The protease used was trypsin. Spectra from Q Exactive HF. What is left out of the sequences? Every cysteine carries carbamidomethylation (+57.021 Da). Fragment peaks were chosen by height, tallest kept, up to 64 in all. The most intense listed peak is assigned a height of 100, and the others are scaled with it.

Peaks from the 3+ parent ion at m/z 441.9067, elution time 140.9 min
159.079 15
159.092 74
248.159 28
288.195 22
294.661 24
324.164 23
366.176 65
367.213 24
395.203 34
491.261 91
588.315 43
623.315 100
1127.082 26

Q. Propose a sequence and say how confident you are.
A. ASVHIDLPGWTK
Chance of being right: 99%

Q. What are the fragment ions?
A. [(623.315, "b6"), (491.261, "y4"), (159.092, "imm. W"), (366.176, "int. HID"), (588.315, "y5"), (395.203, "b4"), (248.159, "y2"), (294.661, "y5^2+"), (324.164, "int. SVH"), (159.079, "b2")]

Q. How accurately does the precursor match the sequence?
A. The theoretical value, m/z 441.9067, yields a relative error of 0.0 ppm.